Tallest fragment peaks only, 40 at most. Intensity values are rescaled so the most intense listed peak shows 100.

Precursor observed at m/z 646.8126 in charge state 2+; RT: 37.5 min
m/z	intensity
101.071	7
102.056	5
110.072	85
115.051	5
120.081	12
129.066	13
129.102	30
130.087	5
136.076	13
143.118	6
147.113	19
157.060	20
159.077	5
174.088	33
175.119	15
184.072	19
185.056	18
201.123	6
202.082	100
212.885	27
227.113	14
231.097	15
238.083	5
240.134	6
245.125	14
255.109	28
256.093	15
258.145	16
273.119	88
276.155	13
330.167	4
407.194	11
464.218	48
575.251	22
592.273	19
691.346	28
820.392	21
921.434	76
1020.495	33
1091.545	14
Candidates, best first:
1. NSAVTEVQGMEK - almost certain
Mods: none; Intensity explained: 76%; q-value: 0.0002
Matched peaks: 202.08 is b2, 273.12 is b3, 921.43 is y8, 464.22 is y4, 174.09 is a2, 1020.50 is y9, 129.10 is y1-H2O, 255.11 is b3-H2O, 691.35 is y6, 575.25 is y5-NH3, 820.39 is y7, 592.27 is y5, 147.11 is y1, 184.07 is b2-H2O, 185.06 is b2-NH3, 258.15 is y2-H2O, 256.09 is b3-NH3, 231.10 is internal TE, 245.13 is a3, 1091.55 is y10, 276.16 is y2, 407.19 is y3, 101.07 is imm(Q), 201.12 is internal VT, 130.09 is y1-NH3, 159.08 is internal SA, 102.06 is imm(E), 330.17 is internal VTE

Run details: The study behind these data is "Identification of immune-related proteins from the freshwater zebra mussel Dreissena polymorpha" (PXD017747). The sample is from Dreissena polymorpha. The protease used was trypsin. Note that the instrument was Q Exactive HF.